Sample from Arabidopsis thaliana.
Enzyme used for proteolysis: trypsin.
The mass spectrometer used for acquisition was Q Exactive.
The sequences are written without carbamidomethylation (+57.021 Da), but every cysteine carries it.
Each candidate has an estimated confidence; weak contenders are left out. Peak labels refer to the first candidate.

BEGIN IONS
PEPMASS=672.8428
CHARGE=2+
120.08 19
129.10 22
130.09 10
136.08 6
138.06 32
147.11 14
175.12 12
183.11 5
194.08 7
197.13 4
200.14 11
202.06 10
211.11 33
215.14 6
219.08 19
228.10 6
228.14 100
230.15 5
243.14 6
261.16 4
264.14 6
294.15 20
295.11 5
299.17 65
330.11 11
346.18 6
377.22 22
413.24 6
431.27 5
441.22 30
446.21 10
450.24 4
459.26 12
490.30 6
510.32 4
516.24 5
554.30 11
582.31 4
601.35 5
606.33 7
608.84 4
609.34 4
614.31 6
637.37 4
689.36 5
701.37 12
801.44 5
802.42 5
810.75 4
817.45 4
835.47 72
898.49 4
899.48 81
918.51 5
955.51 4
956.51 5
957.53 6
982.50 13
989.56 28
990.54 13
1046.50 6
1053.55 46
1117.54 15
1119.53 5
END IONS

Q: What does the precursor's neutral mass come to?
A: From (m/z − 1.00728) × 2 we get 1343.671 Da.

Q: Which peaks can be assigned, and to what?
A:
147.11 → y1 +K
294.15 → y2 +M(ox)
441.22 → y3 +F
554.30 → y4 +I
701.37 → y5 +F
802.42 → y6 +T
899.48 → y7 +P
450.24 → y7++
1046.50 → y8 +M(ox)
1117.54 → y9 +A
228.14 → b2 +VQ
299.17 → b3 +A
446.21 → b4 +M(ox)
129.10 → y1-H2O
130.09 → y1-NH3
230.15 → y2-CH4SO
377.22 → y3-CH4SO
490.30 → y4-CH4SO
637.37 → y5-CH4SO
835.47 → y7-CH4SO
1053.55 → y9-CH4SO
614.31 → y10-H2O++
211.11 → b2-NH3
200.14 → a2
219.08 → internal AM(ox)
261.16 → internal FI
295.11 → internal FM(ox)
346.18 → internal PTF
459.26 → internal PTFI
606.33 → internal PTFIF
120.08 → Imm-F

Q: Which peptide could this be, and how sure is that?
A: VQAM(ox)PTFIFM(ox)K - very high

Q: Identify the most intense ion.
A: The peak at m/z 228.14 is the ion b2, which here means the first 2 residues (VQ), charge 1+.